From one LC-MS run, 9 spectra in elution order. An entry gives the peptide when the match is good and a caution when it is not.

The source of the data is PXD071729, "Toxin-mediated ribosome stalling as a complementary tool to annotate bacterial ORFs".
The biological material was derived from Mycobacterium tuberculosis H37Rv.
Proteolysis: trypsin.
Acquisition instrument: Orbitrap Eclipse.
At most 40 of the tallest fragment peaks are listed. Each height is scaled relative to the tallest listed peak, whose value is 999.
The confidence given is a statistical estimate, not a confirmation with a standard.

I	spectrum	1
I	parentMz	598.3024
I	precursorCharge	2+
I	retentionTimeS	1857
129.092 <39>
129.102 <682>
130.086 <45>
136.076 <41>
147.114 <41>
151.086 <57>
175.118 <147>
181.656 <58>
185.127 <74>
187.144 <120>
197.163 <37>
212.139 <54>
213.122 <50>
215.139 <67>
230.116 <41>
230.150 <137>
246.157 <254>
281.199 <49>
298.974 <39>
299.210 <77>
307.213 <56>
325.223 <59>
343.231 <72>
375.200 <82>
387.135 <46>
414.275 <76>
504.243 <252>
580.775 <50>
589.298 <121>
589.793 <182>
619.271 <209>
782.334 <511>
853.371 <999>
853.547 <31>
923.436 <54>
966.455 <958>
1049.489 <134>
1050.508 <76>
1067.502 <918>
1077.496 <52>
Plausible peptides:
  KTIAYDEEAR - confident
Molecular formula: C51H82N14O19
Backbone bonds with an ion: 9 of 9
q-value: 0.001
Organism: Mycobacterium tuberculosis
Annotated peaks: 136.08 = immonium Y | 175.12 = y1+ | 185.13 = internal IA | 187.14 = internal TI-CO | 212.14 = b2-H2O+ | 213.12 = b2-NH3+ | 215.14 = internal TI | 230.15 = b2+ | 246.16 = y2+ | 325.22 = b3-H2O+ | 343.23 = b3+ | 375.20 = y3+ | 414.28 = b4+ | 504.24 = y4+ | 589.30 = prec-H2O++ | 589.79 = prec-NH3++ | 619.27 = y5+ | 782.33 = y6+ | 853.37 = y7+ | 966.46 = y8+ | 1049.49 = y9-H2O+ | 1067.50 = y9+

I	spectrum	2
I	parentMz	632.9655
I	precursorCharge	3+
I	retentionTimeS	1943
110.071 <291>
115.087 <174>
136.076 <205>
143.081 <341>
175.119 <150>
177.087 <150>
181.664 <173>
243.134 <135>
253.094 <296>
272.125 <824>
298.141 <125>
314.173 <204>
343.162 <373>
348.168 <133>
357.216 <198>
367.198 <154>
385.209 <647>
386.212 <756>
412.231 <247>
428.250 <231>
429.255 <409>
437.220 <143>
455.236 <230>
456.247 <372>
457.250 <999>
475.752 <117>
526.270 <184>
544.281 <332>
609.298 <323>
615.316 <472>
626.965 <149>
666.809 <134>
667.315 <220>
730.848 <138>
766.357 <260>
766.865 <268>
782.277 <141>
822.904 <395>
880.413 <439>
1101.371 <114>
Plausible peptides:
  HDLAQN[Deamidated]SNSASEPDRVR - fairly confident
Molecular formula: C75H121N27O31
Backbone bonds with an ion: 8 of 16
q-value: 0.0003
Organism: Mycobacterium tuberculosis
Annotated peaks: 110.07 = immonium H | 175.12 = y1+ | 253.09 = b2+ | 348.17 = b3-H2O+ | 386.21 = y6++ | 437.22 = b4+ | 456.25 = y8-H2O++ | 609.30 = y11++ | 626.97 = prec-H2O+++ | 666.81 = y12++ | 730.85 = y13++ | 766.36 = y14++ | 766.87 = y14++ M+1 | 822.90 = y15++ | 880.41 = y16++

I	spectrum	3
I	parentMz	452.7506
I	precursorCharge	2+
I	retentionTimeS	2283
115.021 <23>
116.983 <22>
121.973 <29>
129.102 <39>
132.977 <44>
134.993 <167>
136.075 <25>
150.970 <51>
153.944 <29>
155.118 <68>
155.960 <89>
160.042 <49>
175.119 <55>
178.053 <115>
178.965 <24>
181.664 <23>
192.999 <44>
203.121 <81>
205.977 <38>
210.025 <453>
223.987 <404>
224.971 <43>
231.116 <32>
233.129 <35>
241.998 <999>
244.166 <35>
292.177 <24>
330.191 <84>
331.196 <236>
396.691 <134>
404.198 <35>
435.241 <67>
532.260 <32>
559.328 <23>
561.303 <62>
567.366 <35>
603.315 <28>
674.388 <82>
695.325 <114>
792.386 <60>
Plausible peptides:
  VMIGSAAAGK - doubtful
Annotated peaks: 129.10 = y1-H2O+ | 203.12 = a2+ | 231.12 = b2+ | 561.30 = y7+ | 674.39 = y8+

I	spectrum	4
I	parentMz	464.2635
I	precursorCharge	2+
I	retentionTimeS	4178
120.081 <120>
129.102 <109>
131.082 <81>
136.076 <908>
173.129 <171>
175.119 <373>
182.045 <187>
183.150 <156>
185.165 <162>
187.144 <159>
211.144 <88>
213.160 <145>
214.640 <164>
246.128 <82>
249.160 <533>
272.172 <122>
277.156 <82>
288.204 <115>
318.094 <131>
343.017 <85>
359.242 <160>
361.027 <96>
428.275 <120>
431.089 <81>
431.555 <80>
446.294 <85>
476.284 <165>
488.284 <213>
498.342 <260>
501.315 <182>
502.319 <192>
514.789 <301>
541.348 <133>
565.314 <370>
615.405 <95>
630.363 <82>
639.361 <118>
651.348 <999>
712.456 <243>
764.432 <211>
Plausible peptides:
  SAEVAVVPR - doubtful
Annotated peaks: 131.08 = a2+ | 175.12 = y1+ | 272.17 = y2+ | 541.35 = y5+

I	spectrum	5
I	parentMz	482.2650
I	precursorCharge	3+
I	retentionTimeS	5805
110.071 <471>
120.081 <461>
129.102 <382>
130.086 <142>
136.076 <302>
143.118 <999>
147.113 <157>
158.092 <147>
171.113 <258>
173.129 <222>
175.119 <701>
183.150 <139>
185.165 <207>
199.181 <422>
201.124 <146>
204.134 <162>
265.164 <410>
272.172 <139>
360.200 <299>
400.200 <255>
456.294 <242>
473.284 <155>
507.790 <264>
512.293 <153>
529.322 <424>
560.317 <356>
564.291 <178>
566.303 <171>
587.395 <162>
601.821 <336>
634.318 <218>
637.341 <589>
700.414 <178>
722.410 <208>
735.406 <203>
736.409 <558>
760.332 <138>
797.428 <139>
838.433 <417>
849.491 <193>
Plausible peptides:
  GLAGMSLGLDPTRR at M+1 - fairly confident
Molecular formula: C60H106N20O19S
Backbone bonds with an ion: 5 of 13
Annotated peaks: 143.12 = a2+ | 158.09 = y1-NH3+ | 171.11 = b2+ | 175.12 = y1+ | 265.16 = y4++ | 507.79 = y9++ | 512.29 = y4-NH3+ | 529.32 = y4+ | 601.82 = y11++ | 637.34 = y12++ | 797.43 = y7-NH3+

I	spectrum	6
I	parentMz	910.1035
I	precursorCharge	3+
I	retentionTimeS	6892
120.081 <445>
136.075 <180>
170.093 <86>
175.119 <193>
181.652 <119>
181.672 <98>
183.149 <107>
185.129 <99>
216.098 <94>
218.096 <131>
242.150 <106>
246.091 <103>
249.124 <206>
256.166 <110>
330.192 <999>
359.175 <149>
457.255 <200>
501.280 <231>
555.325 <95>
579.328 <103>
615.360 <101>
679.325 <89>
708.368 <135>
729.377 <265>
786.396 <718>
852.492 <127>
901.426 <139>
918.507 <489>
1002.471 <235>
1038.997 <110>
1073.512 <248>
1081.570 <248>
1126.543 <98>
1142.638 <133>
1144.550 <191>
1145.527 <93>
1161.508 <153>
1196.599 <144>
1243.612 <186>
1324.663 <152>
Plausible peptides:
  EFFGTSQLSLFM[Oxidation]DQNN[Deamidated]PLSGLTHK - doubtful
  EFFGTSQLSLFM[Oxidation]DQN[Deamidated]NPLSGLTHK - doubtful
Annotated peaks (top candidate): 120.08 = immonium F | 249.12 = a2+ | 555.33 = y5+ | 852.49 = y8+ | 901.43 = y16-NH3++ | 1081.57 = y10+ | 1144.55 = y21-NH3++ | 1324.66 = y12+

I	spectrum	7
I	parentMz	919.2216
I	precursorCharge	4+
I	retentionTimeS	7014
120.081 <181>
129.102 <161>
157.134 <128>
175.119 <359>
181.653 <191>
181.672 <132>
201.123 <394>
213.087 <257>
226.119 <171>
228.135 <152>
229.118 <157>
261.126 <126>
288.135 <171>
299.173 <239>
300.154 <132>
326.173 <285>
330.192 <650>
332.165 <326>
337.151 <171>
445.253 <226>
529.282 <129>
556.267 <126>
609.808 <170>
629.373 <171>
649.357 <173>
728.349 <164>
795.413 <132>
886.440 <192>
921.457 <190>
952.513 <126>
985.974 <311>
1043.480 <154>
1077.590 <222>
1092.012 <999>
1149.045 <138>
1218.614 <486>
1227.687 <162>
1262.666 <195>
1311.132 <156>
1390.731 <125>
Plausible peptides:
  DLAAAGGLGLITPDLIPDEAQQW[Dioxidation]LAASEEHRLDR - doubtful
Annotated peaks: 175.12 = y1+ | 201.12 = a2+ | 228.14 = internal GGL | 229.12 = b2+ | 299.17 = internal AGGL | 300.15 = b3+ | 326.17 = internal PDL | 556.27 = b7+ | 728.35 = y18+++ | 921.46 = y15++ | 985.97 = y16++ | 1043.48 = y17++ | 1092.01 = y18++ | 1311.13 = y22++

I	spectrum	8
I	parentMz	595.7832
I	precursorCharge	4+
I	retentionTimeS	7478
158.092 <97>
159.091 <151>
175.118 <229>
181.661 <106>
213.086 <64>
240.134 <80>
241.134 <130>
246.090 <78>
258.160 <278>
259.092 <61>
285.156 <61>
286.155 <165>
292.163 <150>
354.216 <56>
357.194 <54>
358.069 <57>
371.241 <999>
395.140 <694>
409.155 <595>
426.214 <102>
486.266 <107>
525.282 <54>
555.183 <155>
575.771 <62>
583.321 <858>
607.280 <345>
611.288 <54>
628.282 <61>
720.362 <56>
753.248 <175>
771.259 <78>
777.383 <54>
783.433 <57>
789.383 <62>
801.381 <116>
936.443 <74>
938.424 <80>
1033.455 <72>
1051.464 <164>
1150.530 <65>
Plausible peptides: unidentified

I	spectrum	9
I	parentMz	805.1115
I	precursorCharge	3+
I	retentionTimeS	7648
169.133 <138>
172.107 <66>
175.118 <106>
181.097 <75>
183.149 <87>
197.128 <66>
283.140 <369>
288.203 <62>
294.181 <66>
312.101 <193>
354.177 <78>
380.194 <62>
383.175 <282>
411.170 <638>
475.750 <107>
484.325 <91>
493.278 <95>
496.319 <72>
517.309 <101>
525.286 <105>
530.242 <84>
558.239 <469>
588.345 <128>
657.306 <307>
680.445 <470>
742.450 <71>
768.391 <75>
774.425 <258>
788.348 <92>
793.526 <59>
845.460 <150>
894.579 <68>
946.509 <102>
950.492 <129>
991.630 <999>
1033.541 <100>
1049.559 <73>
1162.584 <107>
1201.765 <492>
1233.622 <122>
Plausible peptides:
  C[Pyro-carbamidomethyl]APVFVMAAPGQPLPTLPVPVLR - leaning
Annotated peaks: 169.13 = internal PV-CO | 175.12 = y1+ | 197.13 = internal PV | 283.14 = internal PGQ | 288.20 = y2+ | 294.18 = internal PVP | 312.10 = b3+ | 354.18 = internal APGQ | 380.19 = internal PGQP | 383.18 = a4+ | 411.17 = b4+ | 484.33 = y4+ | 493.28 = internal PGQPL | 496.32 = y9++ | 530.24 = a5+ | 558.24 = b5+ | 657.31 = b6+ | 680.45 = y6+ | 742.45 = y14++ | 788.35 = b7+ | 793.53 = y7+ | 894.58 = y8+ | 991.63 = y9+ | 1201.77 = y11+